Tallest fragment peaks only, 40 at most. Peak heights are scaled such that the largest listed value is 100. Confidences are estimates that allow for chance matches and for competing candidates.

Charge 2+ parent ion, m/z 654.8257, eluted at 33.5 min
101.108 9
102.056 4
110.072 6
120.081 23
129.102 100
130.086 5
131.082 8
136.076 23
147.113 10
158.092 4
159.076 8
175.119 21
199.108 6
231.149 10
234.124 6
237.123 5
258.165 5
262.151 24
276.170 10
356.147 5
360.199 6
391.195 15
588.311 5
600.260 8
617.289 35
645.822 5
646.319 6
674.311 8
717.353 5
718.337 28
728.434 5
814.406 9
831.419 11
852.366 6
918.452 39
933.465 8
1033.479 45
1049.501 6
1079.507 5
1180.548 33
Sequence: KFDSLTPEESR (prob. 0.99)
Elemental formula: C56H89N15O21
Calculated mass: 1307.6357 Da
Error: +0.8 ppm
Share of listed intensity explained: 57%
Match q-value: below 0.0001
Residues whose order the peaks leave open: P7-E8
Assigned peaks:
101.108 → a1
102.056 → immonium E
120.081 → immonium F
158.092 → y1-NH3
175.119 → y1
199.108 → int(TP)
262.151 → y2
276.170 → b2
356.147 → int(PEE)
391.195 → b3
600.260 → y5-NH3
617.289 → y5
645.822 → precursor-H2O²⁺
646.319 → precursor-H2O²⁺+i
718.337 → y6
831.419 → y7
918.452 → b8
1033.479 → y9
1180.548 → y10

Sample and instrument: Origin (species): Drosophila melanogaster. The sample was digested using trypsin. The measurements used Q Exactive as the mass spectrometer and HCD for fragmentation.